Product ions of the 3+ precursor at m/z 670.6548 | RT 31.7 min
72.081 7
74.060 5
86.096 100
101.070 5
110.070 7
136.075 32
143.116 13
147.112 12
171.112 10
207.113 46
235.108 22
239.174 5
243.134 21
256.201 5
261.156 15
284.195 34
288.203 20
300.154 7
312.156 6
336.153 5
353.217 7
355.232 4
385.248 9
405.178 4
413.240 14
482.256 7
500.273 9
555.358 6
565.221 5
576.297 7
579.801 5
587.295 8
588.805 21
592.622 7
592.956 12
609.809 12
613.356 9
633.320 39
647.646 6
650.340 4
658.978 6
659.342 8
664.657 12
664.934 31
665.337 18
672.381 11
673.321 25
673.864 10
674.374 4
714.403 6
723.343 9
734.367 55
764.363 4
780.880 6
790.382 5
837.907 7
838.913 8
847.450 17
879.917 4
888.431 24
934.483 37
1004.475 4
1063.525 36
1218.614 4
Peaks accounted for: y2 = 288.203; y6 = 790.382; y8 = 1004.475; y10 = 1218.614; y10²⁺ = 609.809; y11²⁺ = 659.342; y13²⁺ = 780.880; y14²⁺ = 837.907; y15²⁺ = 888.431; y15³⁺ = 592.622; b2 = 235.108; b3 = 336.153; b5 = 565.221; y11-H2O²⁺ = 650.340; y15-NH3²⁺ = 879.917; a2 = 207.113; precursor-H2O³⁺ = 664.657; imm. V = 72.081; imm. T = 74.060; imm. L/I = 86.096; imm. Q = 101.070; imm. H = 110.070; imm. Y = 136.075; y15³⁺ iso1 = 592.956
Peptide: AYTNDQVLTDVYHSDLR, confident
Mods: none | Chemical formula: C87H132N24O31 | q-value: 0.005 | Protein's organism: Methylotuvimicrobium alcaliphilum | Neutral mass: 2008.943 Da | Peptide ends: one end was not made by the enzyme | Residues whose order the peaks leave open: A1-Y2, L8-T9, D10-V11, Y12-D15, L16-R17

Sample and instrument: The material is from Methylotuvimicrobium alcaliphilum 20Z. Experimental condition: material: cells; medium: Pi medium with methane. The protease here was trypsin. The instrument used was 6550 iFunnel Q-TOF LC/MS.